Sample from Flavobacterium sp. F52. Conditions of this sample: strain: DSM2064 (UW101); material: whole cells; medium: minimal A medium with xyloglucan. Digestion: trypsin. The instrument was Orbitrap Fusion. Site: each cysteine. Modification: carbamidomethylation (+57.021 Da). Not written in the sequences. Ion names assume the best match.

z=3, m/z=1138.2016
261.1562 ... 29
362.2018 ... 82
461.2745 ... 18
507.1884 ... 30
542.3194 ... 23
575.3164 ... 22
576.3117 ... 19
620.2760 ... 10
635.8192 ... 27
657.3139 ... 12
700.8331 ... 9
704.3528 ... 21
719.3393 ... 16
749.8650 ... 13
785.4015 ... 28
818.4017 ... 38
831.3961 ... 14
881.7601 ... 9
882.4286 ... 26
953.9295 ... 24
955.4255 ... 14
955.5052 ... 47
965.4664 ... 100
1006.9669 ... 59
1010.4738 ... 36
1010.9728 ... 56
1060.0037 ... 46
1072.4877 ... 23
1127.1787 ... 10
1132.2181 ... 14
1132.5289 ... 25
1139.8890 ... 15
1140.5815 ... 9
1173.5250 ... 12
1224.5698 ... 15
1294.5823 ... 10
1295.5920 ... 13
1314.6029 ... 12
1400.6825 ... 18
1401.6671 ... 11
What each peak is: 261.1562 -> y2+, 362.2018 -> y3+, 461.2745 -> y4+, 507.1884 -> int. PYMD, 542.3194 -> b5+, 575.3164 -> y5+, 620.2760 -> int. PYMDL, 704.3528 -> y6+, 719.3393 -> int. PYMDLV, 785.4015 -> b7+, 818.4017 -> y7+, 955.5052 -> b9+, 965.4664 -> y8+, 1006.9669 -> y17++, 1072.4877 -> y18++, 1132.2181 -> precursor-H2O+++, 1132.5289 -> precursor-NH3+++, 1140.5815 -> b11+, 1294.5823 -> y11+, 1295.5920 -> y11+ 13C, 1314.6029 -> y23++, 1400.6825 -> b13+
Rank 1: VSLLEDQGINAEMPYMDLVDDVFNENVTNK
Conf.: probable, 90%
Could also be: none
Mods: none
Formula: C147H230N36O53S2
Explained intensity: 64%
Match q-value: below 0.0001
Residues the ladder does not order: V1-E5, D6-Q7, G8-I9, N10-A11, P14-V19, D20-V22, N29-K30